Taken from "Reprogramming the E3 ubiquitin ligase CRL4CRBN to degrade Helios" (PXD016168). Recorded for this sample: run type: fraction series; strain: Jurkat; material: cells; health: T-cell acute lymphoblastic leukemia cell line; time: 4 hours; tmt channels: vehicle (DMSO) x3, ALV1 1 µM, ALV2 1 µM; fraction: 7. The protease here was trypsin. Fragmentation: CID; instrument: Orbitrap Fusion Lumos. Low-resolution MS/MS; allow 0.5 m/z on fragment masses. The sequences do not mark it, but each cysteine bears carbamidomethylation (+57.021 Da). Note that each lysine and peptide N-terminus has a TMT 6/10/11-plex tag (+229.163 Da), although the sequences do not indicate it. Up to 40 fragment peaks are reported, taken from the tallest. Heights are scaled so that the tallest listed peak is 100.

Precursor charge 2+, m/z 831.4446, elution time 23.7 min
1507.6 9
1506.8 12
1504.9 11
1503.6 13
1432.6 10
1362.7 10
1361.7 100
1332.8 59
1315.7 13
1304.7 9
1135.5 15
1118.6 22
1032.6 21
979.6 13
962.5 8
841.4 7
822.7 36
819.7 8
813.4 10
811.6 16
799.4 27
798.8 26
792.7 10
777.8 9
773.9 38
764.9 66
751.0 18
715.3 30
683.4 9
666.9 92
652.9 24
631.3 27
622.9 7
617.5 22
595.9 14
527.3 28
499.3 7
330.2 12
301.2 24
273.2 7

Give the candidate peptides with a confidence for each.
APEQRPAPNAAPVD
Probability: 99%

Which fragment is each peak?
y3	330.2
y7	683.4
y11	1135.5
y13	1361.7
b1	301.2
b3	527.3
b5	811.6
b7	979.6
b9(2+)	595.9
b10(2+)	631.3
b11	1332.8
b11(2+)	666.9
b12(2+)	715.3
b13(2+)	764.9
y11-NH3	1118.6
b7-NH3	962.5
b11-NH3	1315.7
a1	273.2
a3	499.3
precursor-H2O(2+)	822.7
y13+i	1362.7

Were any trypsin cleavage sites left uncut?
None.

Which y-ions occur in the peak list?
y3, y7, y11 and y13.